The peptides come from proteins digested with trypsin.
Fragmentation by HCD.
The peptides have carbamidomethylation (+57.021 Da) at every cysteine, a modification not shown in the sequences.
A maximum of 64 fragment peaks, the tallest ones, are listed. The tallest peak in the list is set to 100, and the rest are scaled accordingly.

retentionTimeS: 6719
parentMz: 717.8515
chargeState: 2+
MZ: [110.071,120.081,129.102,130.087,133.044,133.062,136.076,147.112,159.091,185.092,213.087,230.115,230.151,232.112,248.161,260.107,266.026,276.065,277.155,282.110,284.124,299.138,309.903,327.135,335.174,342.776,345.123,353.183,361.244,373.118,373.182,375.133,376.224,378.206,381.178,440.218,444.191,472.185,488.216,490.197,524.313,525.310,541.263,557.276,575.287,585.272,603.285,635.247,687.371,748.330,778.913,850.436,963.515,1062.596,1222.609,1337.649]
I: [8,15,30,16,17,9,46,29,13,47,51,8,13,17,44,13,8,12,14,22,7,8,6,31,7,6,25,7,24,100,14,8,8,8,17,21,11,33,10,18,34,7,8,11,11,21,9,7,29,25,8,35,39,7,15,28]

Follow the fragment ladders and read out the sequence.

Precursor neutral mass is 1433.688 Da (m/z 717.8515, charge state 2+).

Reading the y ions from the C-terminus, with water plus a proton (19.018) as the start:
y1 147.112: +128.094 = K
y2 248.161: +101.049 = T
y3 361.244: +113.083 = L/I
y4 524.313: +163.069 = Y
y5 687.371: +163.058 = Y
y6 850.436: +163.065 = Y
y7 963.515: +113.079 = L/I
y8 1062.596: +99.081 = V
y9 1222.609: +160.013 = C(+57.02)
y10 1337.649: +115.040 = D
Going from the last y ion to the whole peptide (MH+): 97.05 = P

b ions: N-terminus first, starting mass one proton (1.007):
b2 213.087: +212.080 = possibly D + P (order not shown)
b3 373.118: +160.031 = C(+57.02)
b4 472.185: +99.067 = V
b5 585.272: +113.087 = L/I
b6 748.330: +163.058 = Y

The spectrum matches PDCVLYYYLTK, whose calculated mass is 1433.690 Da. Telling L from I takes more than these masses.

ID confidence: 0.99
Peak identities: 129.102 [y1-H2O], 130.087 [y1-NH3], 133.044 [Imm-C(cam)], 136.076 [Imm-Y], 147.112 [y1], 185.092 [a2], 213.087 [b2], 230.151 [y2-H2O], 232.112 [internal-CV-CO], 248.161 [y2], 260.107 [internal-CV], 276.065 [internal-DC], 277.155 [internal-LY], 299.138 [internal-YY-CO], 327.135 [internal-YY], 345.123 [a3], 361.244 [y3], 373.118 [b3], 375.133 [internal-DCV], 376.224 [internal-VLY], 378.206 [internal-YLT], 440.218 [internal-LYY], 444.191 [a4], 472.185 [b4], 488.216 [internal-DCVL], 490.197 [internal-YYY], 524.313 [y4], 541.263 [internal-YYLT], 557.276 [a5], 585.272 [b5], 603.285 [internal-LYYY], 687.371 [y5], 748.330 [b6], 850.436 [y6], 963.515 [y7], 1062.596 [y8], 1222.609 [y9], 1337.649 [y10]